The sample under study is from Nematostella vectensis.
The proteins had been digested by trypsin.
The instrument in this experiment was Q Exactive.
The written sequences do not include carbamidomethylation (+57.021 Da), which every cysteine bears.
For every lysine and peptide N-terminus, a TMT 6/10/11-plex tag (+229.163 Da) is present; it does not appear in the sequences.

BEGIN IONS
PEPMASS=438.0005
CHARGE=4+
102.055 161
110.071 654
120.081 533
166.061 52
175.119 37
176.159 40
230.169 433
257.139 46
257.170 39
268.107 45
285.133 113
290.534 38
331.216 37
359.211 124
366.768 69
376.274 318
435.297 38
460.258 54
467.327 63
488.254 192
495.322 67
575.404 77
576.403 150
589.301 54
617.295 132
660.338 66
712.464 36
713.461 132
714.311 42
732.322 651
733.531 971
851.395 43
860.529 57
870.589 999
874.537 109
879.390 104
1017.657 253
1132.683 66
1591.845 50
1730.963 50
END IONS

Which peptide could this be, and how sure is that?
EEEDFHKK
Reliability: 99%
Could also be: none close

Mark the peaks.
376.274 y1; 733.531 y2; 870.589 y3; 1017.657 y4; 1132.683 y5; 359.211 b1; 488.254 b2; 617.295 b3; 732.322 b4; 879.390 b5; 714.311 b4-H2O; 331.216 a1; 460.258 a2; 589.301 a3; 851.395 a5; 257.139 internal-FH-CO; 285.133 internal-FH; 467.327 internal-HK-CO; 495.322 internal-HK; 102.055 imm E; 110.071 imm H; 120.081 imm F; 230.169 intact tag